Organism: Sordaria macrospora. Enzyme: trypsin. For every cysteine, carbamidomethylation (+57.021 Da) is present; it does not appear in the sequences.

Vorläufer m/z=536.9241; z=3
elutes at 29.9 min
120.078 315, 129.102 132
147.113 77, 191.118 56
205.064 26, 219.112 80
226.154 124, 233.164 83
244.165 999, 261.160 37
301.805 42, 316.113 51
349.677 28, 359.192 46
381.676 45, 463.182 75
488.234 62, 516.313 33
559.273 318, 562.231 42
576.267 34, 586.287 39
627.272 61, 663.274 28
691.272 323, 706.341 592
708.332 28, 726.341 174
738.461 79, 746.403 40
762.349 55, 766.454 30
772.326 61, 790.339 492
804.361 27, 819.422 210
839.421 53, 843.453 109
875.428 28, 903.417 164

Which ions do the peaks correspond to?
y1: 147.113
y2: 244.165
y3: 359.192
y4: 488.234
y5: 559.273
y6: 706.341
y7: 819.422
b2: 205.064
b6: 562.231
b7: 691.272
b8: 790.339
b9: 903.417
y1-H2O: 129.102
y2-H2O: 226.154
b7-CH4SO: 627.272
b8-CH4SO: 726.341
b8-H2O: 772.326
b9-CH4SO: 839.421
a7: 663.274
a8: 762.349
a9: 875.428
FA-CO internal: 191.118
FA internal: 219.112
LF-CO internal: 233.164
LF internal: 261.160
AED internal: 316.113
FAED internal: 463.182

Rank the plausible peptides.
M(ox)GGKGDEVLFAEDPK
Posterior probability: 0.99

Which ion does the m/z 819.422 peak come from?
Peak m/z 819.422 -> y7: the last 7 residues (LFAEDPK), charge 1+.